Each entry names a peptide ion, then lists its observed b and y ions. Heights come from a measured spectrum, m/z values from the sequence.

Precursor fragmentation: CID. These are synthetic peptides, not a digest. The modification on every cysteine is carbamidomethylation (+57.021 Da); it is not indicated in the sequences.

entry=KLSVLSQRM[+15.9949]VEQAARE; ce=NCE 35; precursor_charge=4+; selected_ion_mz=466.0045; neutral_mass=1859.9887
mz	relative abundance	assignment
148.0604	5	y1
165.1128	1	b3++
188.1030	1	y3++
223.6215	2	y4++
242.1863	1	b2
271.1891	4	b5++
287.6508	9	y5++
304.1616	4	y2
304.8590	1	b8+++
314.7050	5	b6++
329.2183	1	b3
352.1721	3	y6++
353.8708	3	b9+++
369.1855	1	y9+++
375.1987	31	y3
378.7343	5	b7++
386.8936	7	b10+++
401.7063	4	y7++
411.8717	3	y10+++
428.2867	14	b4
429.9078	100	b11+++
440.8824	8	y11+++
446.2358	44	y4
456.7849	56	b8++
472.5940	8	b12+++
475.2240	3	y8++
478.5770	1	y12+++
496.2731	33	b13+++
511.5998	1	y13+++
530.3026	13	b9++
540.6105	3	y14+++
541.3708	15	b5
553.2746	5	y9++
571.9858	13	b15+++
574.2944	54	y5
578.3052	23	y15+++
579.8368	50	b10++
617.3038	7	y10++
628.4028	3	b6
644.3581	57	b11++
660.8199	11	y11++
703.3369	2	y6
708.3874	24	b12++
717.3619	1	y12++
743.9059	2	b13++
756.4614	1	b7
779.4245	1	b14++
802.4053	2	y7
857.4750	1	b15++
866.9542	1	y15++
912.5625	1	b8
1105.5419	1	y9

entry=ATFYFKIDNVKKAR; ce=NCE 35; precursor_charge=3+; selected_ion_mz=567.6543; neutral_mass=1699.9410
mz	relative abundance	assignment
173.0921	2	b2
175.1190	2	y1
246.1561	2	y2
251.6766	2	y4++
301.2108	2	y5++
320.1605	2	b3
358.2323	16	y6++
374.2510	10	y3
415.7458	5	y7++
436.2393	1	b7++
472.2878	12	y8++
483.2238	3	b4
502.3460	13	y4
536.3353	31	y9++
600.3084	1	b10++
601.4144	9	y5
609.8695	40	y10++
630.2922	2	b5
664.3559	1	b11++
691.4012	83	y11++
715.4573	5	y6
728.4034	1	b12++
758.3872	1	b6
763.9219	2	b13++
764.9354	100	y12++
815.4592	6	y13++
830.4843	4	y7
871.4713	2	b7
943.5684	5	y8
986.4982	6	b8
1071.6633	1	y9
1100.5411	2	b9
1199.6095	1	b10
1218.7317	1	y10
1327.7045	1	b11

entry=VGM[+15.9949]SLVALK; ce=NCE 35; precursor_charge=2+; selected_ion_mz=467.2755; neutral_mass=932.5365
mz	relative abundance	assignment
147.1128	10	y1
157.0972	11	b2
260.1969	14	y2
272.1969	1	y5++
304.1326	10	b3
315.7129	1	y6++
331.2340	47	y3
389.2306	100	y7++
391.1646	5	b4
417.7413	18	y8++
430.3024	33	y4
504.2487	11	b5
543.3865	20	y5
603.3171	17	b6
630.4185	95	y6
674.3542	11	b7
777.4539	47	y7
787.4382	25	b8
834.4753	73	y8

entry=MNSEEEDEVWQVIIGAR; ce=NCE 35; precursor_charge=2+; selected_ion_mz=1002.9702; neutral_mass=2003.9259
mz	relative abundance	assignment
303.1775	18	y3
333.1227	1	b3
416.2616	31	y4
462.1653	2	b4
521.3138	1	y9++
529.3456	51	y5
591.2079	3	b5
628.4141	33	y6
643.3486	1	y11++
720.2505	4	b6
756.4727	45	y7
772.3912	1	y13++
835.2775	8	b7
880.4285	3	y15++
937.4500	1	y16++
942.5519	100	y8
964.3200	8	b8
1041.6204	28	y9
1063.3884	23	b9
1170.6630	13	y10
1249.4678	14	b10
1285.6899	17	y11
1377.5264	11	b11
1414.7325	12	y12
1476.5947	25	b12
1543.7751	7	y13
1589.6788	19	b13
1672.8177	2	y14
1702.7629	22	b14
1759.7843	3	b15
1759.8497	3	y15
1830.8214	5	b16
1873.8927	1	y16

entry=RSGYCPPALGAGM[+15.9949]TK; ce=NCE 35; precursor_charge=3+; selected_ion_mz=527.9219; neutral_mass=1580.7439
mz	relative abundance	assignment
151.0846	1	b3++
198.1016	1	y3++
226.6123	1	y4++
244.1404	1	b2
248.1605	1	y2
262.1309	1	y5++
290.6416	2	y6++
301.1619	1	b3
312.6316	4	b5++
347.1836	13	y7++
361.1580	6	b6++
409.6843	11	b7++
431.2286	8	y9++
445.2029	54	b8++
452.2173	11	y4
464.2252	3	b4
479.7549	17	y10++
501.7449	100	b9++
523.2545	3	y5
530.2557	1	b10++
559.7703	1	y11++
565.7742	20	b11++
580.2759	51	y6
594.2849	1	b12++
624.2559	18	b5
669.8127	3	y13++
693.3600	30	y7
721.3086	3	b6
764.3971	3	y8
818.3614	1	b7
861.4499	3	y9
889.3985	9	b8
958.5026	2	y10
1002.4825	1	b9
1059.5040	1	b10
1118.5333	1	y11
1281.5966	1	y12

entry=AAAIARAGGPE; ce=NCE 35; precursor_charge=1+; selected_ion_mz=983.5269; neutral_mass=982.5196
mz	relative abundance	assignment
302.1347	2	y3
327.2027	11	b4
359.1561	1	y4
398.2398	16	b5
430.1932	7	y5
554.3409	100	b6
586.2944	18	y6
625.3780	22	b7
657.3315	22	y7
682.3995	28	b8
739.4210	60	b9
770.4155	19	y8
836.4737	66	b10
841.4526	33	y9
912.4897	9	y10

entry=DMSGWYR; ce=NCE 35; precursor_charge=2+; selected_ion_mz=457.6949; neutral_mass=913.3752
mz	relative abundance	assignment
175.1190	4	y1
247.0747	27	b2
291.1452	1	y4++
334.1067	10	b3
334.6612	4	y5++
338.1823	9	y2
391.1282	4	b4
400.1814	3	y6++
524.2616	5	y3
577.2075	4	b5
581.2831	21	y4
668.3151	100	y5
740.2708	3	b6

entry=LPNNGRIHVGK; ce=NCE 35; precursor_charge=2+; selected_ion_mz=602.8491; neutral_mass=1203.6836
mz	relative abundance	assignment
204.1343	9	y2
211.1441	2	b2
277.1765	1	y5++
303.2027	16	y3
325.1870	2	b3
355.2270	1	y6++
383.2219	1	b7++
383.7378	1	y7++
439.2299	3	b4
440.2616	11	y4
451.7514	26	b8++
496.2514	4	b5
497.7807	22	y9++
501.2856	41	b9++
529.7963	44	b10++
546.3071	100	y10++
553.3456	9	y5
652.3525	6	b6
709.4468	3	y6
765.4366	10	b7
766.4683	12	y7
880.5112	7	y8
902.4955	36	b8
994.5541	11	y9
1001.5639	26	b9
1058.5853	6	b10
1091.6068	1	y10

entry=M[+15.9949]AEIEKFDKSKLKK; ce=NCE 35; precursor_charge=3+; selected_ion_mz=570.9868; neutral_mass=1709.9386
mz	relative abundance	assignment
219.0798	8	b2
275.2078	1	y2
302.2130	1	y5++
348.1224	10	b3
366.2605	7	y6++
388.2918	2	y3
423.7740	1	y7++
433.2098	1	b7++
461.2065	2	b4
490.7233	2	b8++
497.3082	5	y8++
516.3868	4	y4
554.7708	4	b9++
561.3557	11	y9++
590.2490	3	b5
598.2868	1	b10++
603.4188	8	y5
625.8770	11	y10++
662.3343	6	b11++
682.4190	34	y11++
718.8763	14	b12++
731.5138	4	y6
746.9403	47	y12++
782.9238	100	b13++
846.5407	2	y7
865.4124	1	b7
980.4393	10	b8
993.6091	2	y8
1108.5343	1	b9
1121.7041	1	y9
1195.5664	1	b10
1250.7467	1	y10
1323.6613	1	b11
1436.7454	1	b12

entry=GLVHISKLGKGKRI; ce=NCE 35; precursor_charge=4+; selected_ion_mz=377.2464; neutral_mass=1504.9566
mz	relative abundance	assignment
132.1019	1	y1
171.1128	3	b2
201.1430	1	y5+++
204.1237	1	b4++
220.1501	1	y6+++
237.1634	3	y4++
257.8448	1	y7+++
260.6657	1	b5++
270.1812	1	b3
288.2030	1	y2
300.5432	1	y8+++
304.1818	1	b6++
329.5538	3	y9+++
329.7216	3	y6++
386.2636	3	y7++
406.9276	1	b12+++
407.2401	1	b4
412.9348	19	y11+++
416.2980	1	y3
424.7713	1	b8++
445.9576	100	y12+++
450.3111	1	y8++
453.2820	1	b9++
458.9612	1	b13+++
473.3195	1	y4
483.6523	1	y13+++
493.8271	4	y9++
517.3295	1	b10++
520.3242	1	b5
550.3691	8	y10++
601.4144	1	y5
607.3562	1	b6
609.8877	1	b12++
658.4359	1	y6
735.4512	1	b7
771.5200	1	y7
905.5567	1	b9

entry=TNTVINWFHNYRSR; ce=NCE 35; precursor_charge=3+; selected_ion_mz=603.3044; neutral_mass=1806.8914
mz	relative abundance	assignment
175.1190	1	y1
209.6297	1	y3++
216.0979	8	b2
262.1510	1	y2
291.1613	1	y4++
317.1456	5	b3
348.1828	3	y5++
416.2140	5	b4
416.7123	5	y6++
418.2521	1	y3
490.2465	14	y7++
529.2980	3	b5
557.2775	2	b9++
581.3154	5	y4
583.2861	18	y8++
614.2989	1	b10++
640.3076	28	y9++
643.3409	1	b6
695.3583	1	y5
696.8496	87	y10++
746.3839	56	y11++
773.8811	1	b12++
796.9077	100	y12++
817.3972	1	b13++
829.4203	3	b7
832.4172	1	y6
853.9291	5	y13++
976.4887	1	b8
979.4857	3	y7
1113.5476	1	b9
1165.5649	1	y8
1279.6079	1	y9

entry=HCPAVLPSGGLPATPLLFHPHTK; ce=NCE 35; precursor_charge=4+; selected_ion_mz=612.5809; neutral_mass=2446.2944
mz	relative abundance	assignment
193.1133	1	y3++
198.0784	1	b3++
233.5970	1	b4++
256.1380	1	y6+++
283.1312	2	b5++
298.0968	2	b2
310.1692	1	y5++
339.6732	11	b6++
363.8783	1	y9+++
385.2194	1	y3
388.1996	4	b7++
395.1496	1	b3
397.5609	1	y10+++
421.2399	1	y11+++
431.7156	6	b8++
440.2454	1	y7++
453.5908	11	y12+++
460.2263	2	b9++
466.1867	4	b4
482.2722	3	y4
488.7371	2	b10++
491.2855	3	y13+++
496.7874	1	y8++
510.2927	1	y14+++
529.2998	3	y15+++
545.2791	16	b11++
545.3138	16	y9++
558.3105	2	y16+++
565.2551	21	b5
590.6614	100	y17+++
593.8055	7	b12++
631.3562	1	y11++
656.0171	1	b19+++
661.3789	1	y19+++
678.3392	80	b6
679.8479	41	b14++
679.8826	41	y12++
688.3680	1	b20+++
717.4089	1	y21+++
728.3743	1	b15++
734.0543	1	b21+++
736.4246	2	y13++
764.9354	5	y14++
766.3995	2	y6
767.7369	2	b22+++
770.7524	2	y22+++
775.3920	2	b7
784.9163	1	b16++
793.4461	12	y15++
836.9621	6	y16++
879.4835	1	y7
885.4885	31	y17++
942.0305	1	y18++
976.4669	2	b10
983.5220	1	b19++
991.5648	1	y19++
992.5676	1	y8
1089.5510	1	b11
1089.6204	1	y9